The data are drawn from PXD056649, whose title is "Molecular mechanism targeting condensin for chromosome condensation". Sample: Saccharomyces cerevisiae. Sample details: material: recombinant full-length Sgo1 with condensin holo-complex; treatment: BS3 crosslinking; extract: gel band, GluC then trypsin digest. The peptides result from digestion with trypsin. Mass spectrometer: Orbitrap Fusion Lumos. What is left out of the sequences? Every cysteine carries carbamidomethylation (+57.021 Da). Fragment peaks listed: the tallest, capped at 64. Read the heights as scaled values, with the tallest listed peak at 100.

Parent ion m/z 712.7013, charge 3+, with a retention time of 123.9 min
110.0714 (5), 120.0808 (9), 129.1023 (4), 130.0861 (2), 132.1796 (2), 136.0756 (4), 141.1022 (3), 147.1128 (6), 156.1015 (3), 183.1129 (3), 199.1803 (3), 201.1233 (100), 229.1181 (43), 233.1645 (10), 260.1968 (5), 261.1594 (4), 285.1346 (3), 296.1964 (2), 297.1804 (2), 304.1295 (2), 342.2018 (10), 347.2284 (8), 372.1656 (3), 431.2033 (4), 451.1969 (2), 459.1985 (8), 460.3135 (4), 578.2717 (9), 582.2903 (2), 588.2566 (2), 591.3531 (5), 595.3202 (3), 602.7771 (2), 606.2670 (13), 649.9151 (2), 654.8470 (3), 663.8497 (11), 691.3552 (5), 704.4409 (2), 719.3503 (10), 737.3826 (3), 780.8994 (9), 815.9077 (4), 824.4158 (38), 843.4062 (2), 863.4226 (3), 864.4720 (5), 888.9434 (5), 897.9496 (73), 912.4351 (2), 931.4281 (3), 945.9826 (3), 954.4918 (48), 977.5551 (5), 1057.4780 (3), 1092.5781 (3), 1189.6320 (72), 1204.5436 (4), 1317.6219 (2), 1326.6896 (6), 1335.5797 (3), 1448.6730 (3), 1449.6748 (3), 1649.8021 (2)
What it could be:
#1 DIIFSSFHPDICIMLSLK (very high, 99%)
Molecular formula: C98H154N22O27S2
Calculated monoisotopic mass: 2135.0795 Da
Precursor mass error: +1.2 ppm
Explained intensity: 83%
Bond coverage: 16 of 17
Residues whose order the peaks leave open: D1-I2
Marked peaks: imm. H 110.0714, imm. F 120.0808, y1-H2O 129.1023, y1-NH3 130.0861, y1 147.1128, a2 201.1233, b2 229.1181, internal IF-CO 233.1645, y2 260.1968, internal IF 261.1594, internal FH 285.1346, b3 342.2018, y3 347.2284, internal SFH 372.1656, internal SSFH 459.1985, y4 460.3135, y5 591.3531, y10++ 595.3202, y11-H2O++ 654.8470, y11++ 663.8497, y6 704.4409, y12++ 737.3826, y13++ 780.8994, y14-NH3++ 815.9077, y14++ 824.4158, y7 864.4720, y15-H2O++ 888.9434, y15++ 897.9496, y16-NH3++ 945.9826, y16++ 954.4918, y8 977.5551, y9 1092.5781, y10 1189.6320, y11 1326.6896